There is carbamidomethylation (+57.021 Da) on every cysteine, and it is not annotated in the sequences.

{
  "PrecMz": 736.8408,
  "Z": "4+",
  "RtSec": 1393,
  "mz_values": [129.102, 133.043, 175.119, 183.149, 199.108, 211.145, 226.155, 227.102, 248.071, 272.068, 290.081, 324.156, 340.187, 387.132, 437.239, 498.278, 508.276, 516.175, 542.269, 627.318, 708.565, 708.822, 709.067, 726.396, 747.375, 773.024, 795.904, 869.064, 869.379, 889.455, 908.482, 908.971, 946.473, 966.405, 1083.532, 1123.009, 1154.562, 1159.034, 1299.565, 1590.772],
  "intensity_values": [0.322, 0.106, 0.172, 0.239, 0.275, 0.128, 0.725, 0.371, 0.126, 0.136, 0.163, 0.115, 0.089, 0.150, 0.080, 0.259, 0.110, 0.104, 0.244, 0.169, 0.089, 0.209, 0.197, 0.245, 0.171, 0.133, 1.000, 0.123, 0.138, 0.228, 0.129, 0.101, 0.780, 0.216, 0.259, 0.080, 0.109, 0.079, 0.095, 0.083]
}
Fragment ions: 133.043 immonium C(cam), 175.119 y1, 183.149 a2, 199.108 internal PE-CO, 211.145 b2, 226.155 internal PK, 227.102 internal PE, 272.068 internal EC-H2O, 290.081 internal EC, 324.156 internal PPE, 340.187 b3, 387.132 internal PEC, 437.239 internal PPEI, 498.278 y4, 508.276 internal PPEIA, 516.175 internal PECE, 542.269 y9++, 627.318 y5, 708.565 y25++++, 708.822 y25++++ isotope, 709.067 y25++++ 2nd isotope, 726.396 y6, 747.375 y13++, 795.904 y14++, 869.064 y23+++, 889.455 y7, 908.482 y16++, 946.473 y8, 1083.532 y9, 1123.009 y20++, 1154.562 y10, 1590.772 y14
Candidate sequences: {"LPECEADD[Dehydrated]GCPKPPEIAHGYVEHSVR": 0.40, "LPECEAD[Dehydrated]DGCPKPPEIAHGYVEHSVR": 0.40, "LPECE[Dehydrated]ADDGCPKPPEIAHGYVEHSVR": 0.05}
From protein: Haptoglobin (HP, P00738) | Location: 83-108 | Protein's organism: Homo sapiens | Precursor neutral mass: 2943.334 Da

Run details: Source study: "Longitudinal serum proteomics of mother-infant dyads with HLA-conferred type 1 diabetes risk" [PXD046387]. Origin (species): Homo sapiens. Serum proteomes were profiled longitudinally in mother-infant dyads with HLA-conferred type 1 diabetes susceptibility, where infants were weaned to extensively hydrolyzed or regular infant formula. Maternal samples were taken in pregnancy, at delivery and postpartum, and infant samples from cord blood onward, to study feeding effects, dyad correlations and perinatal and age-related changes. Conditions of this sample: material: serum; clinical group: HLA-conferred type 1 diabetes risk. The proteins were cleaved with trypsin. These are HCD spectra acquired on Q Exactive HF.